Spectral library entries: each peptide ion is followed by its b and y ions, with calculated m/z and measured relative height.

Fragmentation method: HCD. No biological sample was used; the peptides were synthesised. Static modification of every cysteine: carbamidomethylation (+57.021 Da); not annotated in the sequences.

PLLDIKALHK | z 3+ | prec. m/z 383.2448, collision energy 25
147.1128(11) (y1)
211.1441(30) (b2)
234.6501(2) (y4 2+)
284.1717(7) (y2)
298.6976(9) (y5 2+)
324.2282(9) (b3)
340.7207(1) (b6 2+)
355.2396(100) (y6 2+)
376.2393(2) (b7 2+)
397.2558(5) (y3)
412.7531(5) (y7 2+)
432.7813(1) (b8 2+)
439.2551(88) (b4)
468.2929(40) (y4)
469.2951(36) (y8 2+)
501.3108(4) (b9 2+)
525.8372(27) (y9 2+)
552.3392(3) (b5)
596.3879(15) (y5)
680.4341(1) (b6)
709.4719(2) (y6)
751.4713(1) (b7)
824.4988(5) (y7)
864.5553(1) (b8)
937.5829(1) (y8)

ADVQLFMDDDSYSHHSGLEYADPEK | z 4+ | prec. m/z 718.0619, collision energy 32
147.1128(16) (y1)
187.0713(17) (b2)
187.1077(10) (y3 2+)
276.1554(7) (y2)
286.1397(17) (b3)
373.2082(100) (y3)
414.1983(9) (b4)
488.2351(9) (y4)
527.2824(6) (b5)
559.2722(9) (y5)
612.2675(1) (y16 3+)
623.2910(4) (y11 2+)
674.3508(2) (b6)
688.9521(2) (y18 3+)
691.8204(4) (y12 2+)
722.3356(11) (y6)
732.6323(7) (y19 3+)
735.3364(7) (y13 2+)
781.6551(4) (y20 3+)
816.8681(5) (y14 2+)
819.3497(3) (y21 3+)
851.3781(8) (y7)
860.3841(10) (y15 2+)
917.8976(8) (y16 2+)
964.4622(3) (y8)
975.4110(11) (y17 2+)
1021.4836(5) (y9)
1032.9246(28) (y18 2+)
1098.4447(25) (y19 2+)
1108.5157(10) (y10)
1171.9790(11) (y20 2+)
1228.5210(4) (y21 2+)
1245.5746(7) (y11)
1382.6335(2) (y12)
1469.6655(2) (y13)

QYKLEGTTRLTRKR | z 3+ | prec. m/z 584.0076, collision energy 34
175.1190(52) (y1)
544.8360(56) (y9 2+)
609.3573(71) (y10 2+)
665.8993(100) (y11 2+)
729.9468(92) (y12 2+)
811.4785(15) (y13 2+)